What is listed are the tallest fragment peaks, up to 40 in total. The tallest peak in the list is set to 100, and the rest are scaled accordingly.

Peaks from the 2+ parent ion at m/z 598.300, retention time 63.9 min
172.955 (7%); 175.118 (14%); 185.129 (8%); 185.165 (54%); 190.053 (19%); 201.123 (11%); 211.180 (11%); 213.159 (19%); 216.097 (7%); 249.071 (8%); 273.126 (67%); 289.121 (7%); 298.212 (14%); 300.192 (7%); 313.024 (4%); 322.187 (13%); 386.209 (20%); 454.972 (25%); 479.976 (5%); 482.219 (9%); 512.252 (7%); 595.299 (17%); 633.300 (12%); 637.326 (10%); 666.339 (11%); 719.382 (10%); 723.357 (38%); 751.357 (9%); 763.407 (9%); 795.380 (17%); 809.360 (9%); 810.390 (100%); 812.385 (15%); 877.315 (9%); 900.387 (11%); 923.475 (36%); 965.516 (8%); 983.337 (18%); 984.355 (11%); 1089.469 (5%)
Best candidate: (+42.01)-MVLSGALC(+57.02)FR - secure, 99%
Theoretical neutral mass: 1194.5889 Da | Share of listed intensity explained: 63% | Protein's organism: Homo sapiens | Precursor neutral mass: 1194.585 Da | Order taken from the database: M1-V2
Fragment annotation:
y1	175.118
internal AL	185.129
internal VL-CO	185.165
internal LS	201.123
internal VL	213.159
internal SGA	216.097
b2	273.126
internal VLS	300.192
y2	322.187
b3	386.209
y3	482.219
b5-H2O	512.252
y4	595.299
y5	666.339
y6	723.357
y7	810.390
y8	923.475

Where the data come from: The sample material stems from Homo sapiens. The digesting enzyme was trypsin. Precursor fragmentation: HCD.